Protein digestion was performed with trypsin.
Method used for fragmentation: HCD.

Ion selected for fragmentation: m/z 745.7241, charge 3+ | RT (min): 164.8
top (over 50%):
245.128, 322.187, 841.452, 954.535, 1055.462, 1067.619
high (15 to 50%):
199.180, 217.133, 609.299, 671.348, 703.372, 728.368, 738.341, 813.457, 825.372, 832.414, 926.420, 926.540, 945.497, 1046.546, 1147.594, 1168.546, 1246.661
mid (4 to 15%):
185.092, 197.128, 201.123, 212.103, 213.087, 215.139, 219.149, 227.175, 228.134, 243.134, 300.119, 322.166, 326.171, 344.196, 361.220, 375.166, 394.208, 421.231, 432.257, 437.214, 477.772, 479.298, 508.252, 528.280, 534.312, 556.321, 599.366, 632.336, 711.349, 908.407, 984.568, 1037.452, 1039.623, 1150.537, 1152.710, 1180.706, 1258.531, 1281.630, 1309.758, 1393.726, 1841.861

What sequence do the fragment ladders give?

Precursor neutral mass is 2234.150 Da (m/z 745.7241, charge state 3+).

Here is the y series, read from the C-terminus and starting from water plus a proton (19.018):
y2 322.187: +303.169 = possibly F + R (order not shown)
y3 437.214: +115.027 = D
y4 508.252: +71.038 = A
y5 609.299: +101.047 = T
y6 738.341: +129.042 = E
y7 825.372: +87.031 = S
y8 926.420: +101.048 = T
y9 1055.462: +129.042 = E
y10 1168.546: +113.084 = L/I
y11 1281.630: +113.084 = L/I
Remaining mass between the last y ion and MH+: 953.53 = a gap of unknown composition

b ladder, starting at 1.007 for a proton, read from the N-terminus:
b? 556.321: +555.314 = a gap of unknown composition
b? 671.348: +115.027 = D
b? 728.368: +57.020 = G
b? 841.452: +113.084 = L/I
b? 954.535: +113.083 = L/I
b? 1067.619: +113.084 = L/I
b? 1180.706: +113.087 = L/I
b? 1309.758: +129.052 = E

These steps get as far as <gap 555.314>DGLLLLETSETAD<gap 303.169>, leaving the gaps open. Any L could be I.

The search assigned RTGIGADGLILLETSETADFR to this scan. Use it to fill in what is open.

- RTGIGA: calculated 555.313, observed 555.314
- FR: calculated 303.170, observed 303.169
The peptide's calculated mass is 2234.154 Da.

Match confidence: 99%
Peak identities: 199.180 int(LI-28) | 215.139 int(LE-28) | 227.175 int(LI) | 228.134 int(GIG) | 243.134 int(LE) | 322.187 y2 | 421.231 b9^2 | 437.214 y3 | 477.772 b10^2 | 508.252 y4 | 534.312 b11^2 | 556.321 b6 | 609.299 y5 | 671.348 b7 | 728.368 b8 | 738.341 y6 | 813.457 a9 | 825.372 y7 | 841.452 b9 | 908.407 y8-18 | 926.420 y8 | 926.540 a10 | 954.535 b10 | 1037.452 y9-18 | 1039.623 a11 | 1055.462 y9 | 1067.619 b11 | 1150.537 y10-18 | 1152.710 a12 | 1168.546 y10 | 1180.706 b12 | 1281.630 y11 | 1309.758 b13